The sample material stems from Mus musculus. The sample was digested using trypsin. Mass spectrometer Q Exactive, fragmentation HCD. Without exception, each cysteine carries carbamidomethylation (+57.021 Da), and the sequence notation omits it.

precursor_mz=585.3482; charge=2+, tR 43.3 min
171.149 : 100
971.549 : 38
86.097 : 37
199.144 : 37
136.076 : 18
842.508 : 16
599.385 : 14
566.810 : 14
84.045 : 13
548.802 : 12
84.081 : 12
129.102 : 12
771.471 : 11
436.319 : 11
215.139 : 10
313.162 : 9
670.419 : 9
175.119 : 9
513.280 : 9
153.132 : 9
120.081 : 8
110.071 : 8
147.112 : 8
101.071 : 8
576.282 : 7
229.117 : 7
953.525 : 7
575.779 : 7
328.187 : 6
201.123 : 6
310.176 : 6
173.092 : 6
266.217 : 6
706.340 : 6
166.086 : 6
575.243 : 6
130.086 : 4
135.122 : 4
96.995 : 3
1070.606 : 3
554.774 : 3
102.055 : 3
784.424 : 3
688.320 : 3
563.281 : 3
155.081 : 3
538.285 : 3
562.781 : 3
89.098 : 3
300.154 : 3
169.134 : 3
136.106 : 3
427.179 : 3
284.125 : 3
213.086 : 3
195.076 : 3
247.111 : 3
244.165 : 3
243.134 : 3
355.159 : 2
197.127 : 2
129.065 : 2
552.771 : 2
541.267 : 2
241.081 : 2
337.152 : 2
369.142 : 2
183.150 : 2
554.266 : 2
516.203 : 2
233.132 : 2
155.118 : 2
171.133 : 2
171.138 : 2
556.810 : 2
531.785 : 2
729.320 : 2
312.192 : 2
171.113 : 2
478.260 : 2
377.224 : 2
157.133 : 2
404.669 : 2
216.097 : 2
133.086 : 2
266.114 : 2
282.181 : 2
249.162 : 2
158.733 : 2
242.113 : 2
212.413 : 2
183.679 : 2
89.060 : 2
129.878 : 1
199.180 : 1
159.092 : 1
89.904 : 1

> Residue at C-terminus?
Lysine, i.e. K.

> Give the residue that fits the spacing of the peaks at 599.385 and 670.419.
The gap equals 71.034 and corresponds to alanine (A), which has a residue mass of 71.037.

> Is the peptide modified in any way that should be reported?
Yes: a heavy SILAC label on K11.

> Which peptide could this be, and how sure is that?
VVEATAYGLIK(+6)
Confidence: near certain
Alternative assignments: none found

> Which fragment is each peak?
ion	m/z
a2+	171.149
y9+	971.549
imm. L/I	86.097
b2+	199.144
imm. Y	136.076
y8+	842.508
y5+	599.385
imm. E-H2O	84.045
y7+	771.471
y4+	436.319
y6+	670.419
y1+	153.132
internal-VE	229.117
b3+	328.187
internal-VE-CO	201.123
b3-H2O+	310.176
internal-AT	173.092
y2+	266.217
y1-H2O+	135.122
y10+	1070.606
imm. E	102.055
internal-AT-H2O	155.081
internal-VEA	300.154
y1-NH3+	136.106
internal-GL	171.113

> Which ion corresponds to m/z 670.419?
m/z 670.419 is y6+: the last 6 residues (AYGLIK), charge 1+.

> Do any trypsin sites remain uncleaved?
Missed cleavages: none.